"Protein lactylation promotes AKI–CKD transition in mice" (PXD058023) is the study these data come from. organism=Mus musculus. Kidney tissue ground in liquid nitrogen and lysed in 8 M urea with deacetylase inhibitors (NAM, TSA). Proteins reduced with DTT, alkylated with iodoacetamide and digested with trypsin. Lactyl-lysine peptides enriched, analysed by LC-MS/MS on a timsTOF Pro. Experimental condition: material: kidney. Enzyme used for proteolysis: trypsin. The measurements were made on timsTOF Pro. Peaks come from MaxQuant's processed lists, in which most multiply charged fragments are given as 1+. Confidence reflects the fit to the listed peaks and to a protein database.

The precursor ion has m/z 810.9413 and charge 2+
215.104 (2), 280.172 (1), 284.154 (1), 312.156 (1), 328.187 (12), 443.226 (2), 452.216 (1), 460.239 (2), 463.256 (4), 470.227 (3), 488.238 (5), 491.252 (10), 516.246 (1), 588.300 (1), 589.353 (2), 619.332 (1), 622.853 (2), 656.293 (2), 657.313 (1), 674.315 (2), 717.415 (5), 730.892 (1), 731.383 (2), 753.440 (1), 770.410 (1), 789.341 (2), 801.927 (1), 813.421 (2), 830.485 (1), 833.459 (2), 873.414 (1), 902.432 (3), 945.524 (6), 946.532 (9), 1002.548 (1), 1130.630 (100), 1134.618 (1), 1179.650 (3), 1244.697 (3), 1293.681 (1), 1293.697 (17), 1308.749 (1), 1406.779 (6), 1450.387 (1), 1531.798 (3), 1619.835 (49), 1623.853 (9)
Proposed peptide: DVLYPSLK[+86.0368]EITEK - probable
Calculated mass: 1619.8658 Da
Backbone bonds with an ion: 9 of 12
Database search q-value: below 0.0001
Protein match: Peroxisomal biogenesis factor 19 (Pex19, Q8VCI5)
Protein positions: 186-198
Order not fixed by the main ion series: E9-I10, T11-K13
Interpreted peaks:
mz,ion
215.104,b2
328.187,b3
463.256,a4
491.252,b4
588.300,b5
619.332,y5
622.853,b10^2+
657.313,b6-18
753.440,y12^2+
770.410,b7-18
801.927,precursor-18^2+
833.459,y6
946.532,y7
1002.548,b8
1130.630,y9
1244.697,b10
1293.697,y10
1406.779,y11